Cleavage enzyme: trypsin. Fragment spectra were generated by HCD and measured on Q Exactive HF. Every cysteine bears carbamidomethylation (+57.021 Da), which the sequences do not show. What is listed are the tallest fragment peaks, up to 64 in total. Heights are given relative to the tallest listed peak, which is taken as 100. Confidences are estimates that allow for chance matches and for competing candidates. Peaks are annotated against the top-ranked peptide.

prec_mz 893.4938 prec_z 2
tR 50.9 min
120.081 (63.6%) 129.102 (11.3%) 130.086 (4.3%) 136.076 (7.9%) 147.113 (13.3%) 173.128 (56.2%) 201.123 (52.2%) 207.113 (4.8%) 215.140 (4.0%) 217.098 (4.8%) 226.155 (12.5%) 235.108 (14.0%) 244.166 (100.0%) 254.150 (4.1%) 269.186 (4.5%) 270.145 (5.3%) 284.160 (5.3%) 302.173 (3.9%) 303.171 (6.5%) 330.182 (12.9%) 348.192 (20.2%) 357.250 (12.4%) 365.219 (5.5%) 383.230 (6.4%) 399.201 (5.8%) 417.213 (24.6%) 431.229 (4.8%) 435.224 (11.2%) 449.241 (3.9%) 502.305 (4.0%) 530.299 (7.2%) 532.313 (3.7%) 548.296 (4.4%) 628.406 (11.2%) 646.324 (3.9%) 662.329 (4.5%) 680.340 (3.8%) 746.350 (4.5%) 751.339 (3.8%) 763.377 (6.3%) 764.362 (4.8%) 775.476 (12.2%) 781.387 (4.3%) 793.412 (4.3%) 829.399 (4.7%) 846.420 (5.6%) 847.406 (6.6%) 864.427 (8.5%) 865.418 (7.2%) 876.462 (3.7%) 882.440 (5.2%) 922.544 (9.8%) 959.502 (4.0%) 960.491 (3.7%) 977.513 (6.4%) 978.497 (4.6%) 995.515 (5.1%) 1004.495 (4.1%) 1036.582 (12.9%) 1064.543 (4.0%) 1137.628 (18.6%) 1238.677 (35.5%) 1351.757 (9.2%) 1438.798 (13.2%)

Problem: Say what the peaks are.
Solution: 147.113 -> y1, 244.166 -> y2, 357.250 -> y3, 628.406 -> y6, 775.476 -> y7, 922.544 -> y8, 1036.582 -> y9, 1137.628 -> y10, 1238.677 -> y11, 1351.757 -> y12, 1438.798 -> y13, 201.123 -> b2, 348.192 -> b3, 435.224 -> b4, 129.102 -> y1-H2O, 130.086 -> y1-NH3, 226.155 -> y2-H2O, 330.182 -> b3-H2O, 417.213 -> b4-H2O, 530.299 -> b5-H2O, 173.128 -> a2, 207.113 -> internal-FS-CO, 215.140 -> internal-LT, 217.098 -> internal-FS-H2O, 235.108 -> internal-FS, 284.160 -> internal-SLT-H2O, 302.173 -> internal-SLT, 449.241 -> internal-FSLT, 120.081 -> immonium F

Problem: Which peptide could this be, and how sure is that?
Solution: {"SLFSLTTNFFGTLIPK": "confident, 99%"}